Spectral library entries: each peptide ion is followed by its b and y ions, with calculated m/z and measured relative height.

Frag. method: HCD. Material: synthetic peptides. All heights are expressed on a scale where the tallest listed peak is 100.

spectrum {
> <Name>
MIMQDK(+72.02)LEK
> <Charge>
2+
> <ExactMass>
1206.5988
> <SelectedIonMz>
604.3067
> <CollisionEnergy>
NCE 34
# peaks
{147.113, 14} y1
{245.132, 34} b2
{276.155, 8} y2
{376.172, 2} b3
{389.239, 11} y3
{482.244, 3} y7^2
{538.786, 1} y8^2
{589.356, 19} y4
{704.383, 27} y5
{832.441, 29} y6
{963.482, 100} y7
{1076.566, 15} y8
}

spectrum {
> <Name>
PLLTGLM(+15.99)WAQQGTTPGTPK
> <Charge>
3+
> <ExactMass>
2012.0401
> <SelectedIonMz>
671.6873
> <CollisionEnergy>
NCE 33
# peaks
{147.113, 31} y1
{211.144, 39} b2
{244.166, 81} y2
{324.228, 15} b3
{425.276, 15} b4
{482.297, 16} b5
{499.287, 100} y5
{595.381, 34} b6
{600.335, 19} y6
{701.383, 15} y7
{742.417, 42} b7
{758.404, 77} y8
{886.463, 45} y9
{928.496, 17} b8
{999.533, 12} b9
{1014.521, 23} y10
}

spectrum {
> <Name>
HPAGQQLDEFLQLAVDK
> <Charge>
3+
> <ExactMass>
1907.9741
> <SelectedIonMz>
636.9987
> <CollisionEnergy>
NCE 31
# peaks
{147.113, 34} y1
{235.119, 38} b2
{246.122, 15} b5^2
{262.140, 53} y2
{306.156, 16} b3
{310.151, 40} b6^2
{337.198, 1} y6^2
{361.208, 13} y3
{363.178, 6} b4
{366.693, 13} b7^2
{393.740, 4} y7^2
{424.206, 10} b8^2
{432.245, 54} y4
{488.728, 3} b9^2
{491.236, 33} b5
{545.329, 30} y5
{619.295, 100} b6
{673.388, 30} y6
{732.379, 20} b7
{739.375, 4} b13^2
{786.472, 40} y7
{802.420, 4} y14^2
{847.406, 21} b8
{933.540, 31} y8
{976.448, 68} b9
{1062.583, 8} y9
{1123.517, 14} b10
{1177.610, 10} y10
{1236.601, 1} b11
{1290.694, 3} y11
{1364.659, 2} b12
}

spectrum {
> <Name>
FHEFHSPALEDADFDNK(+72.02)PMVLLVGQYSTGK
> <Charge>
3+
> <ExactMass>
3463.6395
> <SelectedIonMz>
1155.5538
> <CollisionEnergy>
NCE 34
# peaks
{147.113, 59} y1
{204.134, 42} y2
{285.135, 47} b2
{305.182, 47} y3
{414.177, 51} b3
{555.277, 55} y5
{740.357, 74} y7
{785.337, 100} b6
{839.426, 58} y8
{952.510, 65} y9
{1065.594, 66} y10
{1392.755, 59} y13
}

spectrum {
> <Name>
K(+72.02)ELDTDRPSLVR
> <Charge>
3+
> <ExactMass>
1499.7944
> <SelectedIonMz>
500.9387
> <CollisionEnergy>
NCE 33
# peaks
{175.119, 27} y1
{274.187, 3} y2
{286.182, 2} y5^2
{330.166, 14} b2
{364.232, 28} y6^2
{421.746, 2} y7^2
{443.250, 4} b3
{472.270, 37} y8^2
{474.303, 2} y4
{529.783, 26} y9^2
{558.277, 1} b4
{571.356, 17} y5
{586.325, 100} y10^2
{614.314, 1} b10^2
{650.846, 73} y11^2
}

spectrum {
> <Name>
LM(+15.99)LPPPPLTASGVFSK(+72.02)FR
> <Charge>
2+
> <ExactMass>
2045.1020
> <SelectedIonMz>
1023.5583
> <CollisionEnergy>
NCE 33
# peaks
{175.119, 4} y1
{261.127, 28} b2
{322.187, 1} y2
{374.211, 7} b3
{471.264, 2} b4
{522.303, 1} y3
{568.316, 2} b5
{609.336, 2} y4
{665.369, 1} b6
{691.377, 8} y12^2
{739.904, 100} y13^2
{756.404, 5} y5
{788.430, 58} y14^2
{836.956, 88} y15^2
{855.472, 1} y6
{912.494, 5} y7
{999.526, 9} y8
{1070.563, 10} y9
{1171.611, 13} y10
{1284.695, 4} y11
{1381.747, 25} y12
{1478.800, 48} y13
{1575.853, 50} y14
{1672.906, 32} y15
{1785.990, 3} y16
}

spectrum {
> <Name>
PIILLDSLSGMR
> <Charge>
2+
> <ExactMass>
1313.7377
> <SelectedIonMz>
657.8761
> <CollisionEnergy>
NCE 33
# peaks
{175.119, 11} y1
{211.144, 100} b2
{324.228, 55} b3
{363.181, 4} y3
{437.312, 15} b4
{450.213, 5} y4
{563.297, 5} y5
{650.329, 40} y6
{765.356, 41} y7
{878.440, 61} y8
{991.524, 73} y9
{1104.608, 84} y10
{1217.692, 10} y11
}

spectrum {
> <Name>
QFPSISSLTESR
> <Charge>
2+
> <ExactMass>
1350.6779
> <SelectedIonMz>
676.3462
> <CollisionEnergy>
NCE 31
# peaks
{175.119, 18} y1
{262.151, 18} y2
{276.134, 12} b2
{373.187, 7} b3
{391.194, 5} y3
{446.740, 1} y8^2
{460.219, 1} b4
{490.256, 2} y9^2
{492.241, 17} y4
{538.783, 17} y10^2
{573.303, 1} b5
{605.325, 6} y5
{612.317, 4} y11^2
{692.357, 19} y6
{779.389, 49} y7
{892.473, 17} y8
{961.499, 2} b9
{979.505, 18} y9
{1076.558, 100} y10
{1177.573, 2} b11
{1223.627, 1} y11
}

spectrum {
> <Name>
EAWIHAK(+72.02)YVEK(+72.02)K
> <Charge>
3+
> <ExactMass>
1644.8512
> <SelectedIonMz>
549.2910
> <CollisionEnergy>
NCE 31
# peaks
{147.113, 100} y1
{201.087, 6} b2
{288.174, 4} y4^2
{347.229, 35} y2
{454.735, 2} b7^2
{469.763, 4} y6^2
{476.271, 19} y3
{573.811, 48} y8^2
{575.340, 29} y4
{630.353, 26} y9^2
{650.322, 1} b10^2
{723.393, 21} y10^2
{738.403, 30} y5
{758.912, 3} y11^2
{908.462, 1} b7
{938.519, 7} y6
{1009.556, 14} y7
{1146.615, 5} y8
{1170.594, 2} b9
}

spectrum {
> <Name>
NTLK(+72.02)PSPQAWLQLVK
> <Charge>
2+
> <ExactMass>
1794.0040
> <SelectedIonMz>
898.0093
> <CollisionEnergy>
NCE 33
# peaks
{147.113, 5} y1
{216.098, 42} b2
{246.181, 3} y2
{329.182, 23} b3
{359.265, 3} y3
{487.324, 8} y4
{529.298, 9} b4
{541.821, 4} y9^2
{600.408, 9} y5
{633.864, 2} y11^2
{733.922, 4} y12^2
{786.487, 9} y6
{810.436, 1} b7
{857.524, 7} y7
{985.583, 1} y8
{1082.636, 22} y9
{1169.668, 6} y10
{1195.611, 1} b10
{1266.720, 100} y11
{1466.837, 10} y12
{1579.921, 1} y13
}

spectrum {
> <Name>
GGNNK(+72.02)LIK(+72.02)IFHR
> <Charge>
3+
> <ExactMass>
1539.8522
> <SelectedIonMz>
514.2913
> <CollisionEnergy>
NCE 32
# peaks
{115.050, 38} b2
{156.593, 6} y2^2
{175.119, 100} y1
{229.093, 36} b3
{272.130, 4} b5^2
{286.669, 7} y4^2
{312.178, 38} y2
{343.136, 5} b4
{386.727, 39} y5^2
{443.269, 48} y6^2
{459.246, 72} y3
{485.272, 3} b8^2
{499.811, 32} y7^2
{543.252, 6} b5
{572.330, 85} y4
{599.869, 10} y8^2
{615.348, 4} b10^2
{656.336, 6} b6
{656.890, 11} y9^2
{683.878, 1} b11^2
{713.912, 10} y10^2
{742.423, 9} y11^2
{769.420, 11} b7
{772.446, 34} y5
{885.531, 24} y6
{969.536, 3} b8
{998.615, 7} y7
{1198.731, 2} y8
}

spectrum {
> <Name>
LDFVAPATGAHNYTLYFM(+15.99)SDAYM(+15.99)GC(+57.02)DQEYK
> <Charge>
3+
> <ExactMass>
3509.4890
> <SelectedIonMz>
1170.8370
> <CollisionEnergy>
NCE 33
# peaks
{147.113, 22} y1
{229.118, 34} b2
{310.176, 25} y2
{376.187, 100} b3
{567.277, 25} y4
}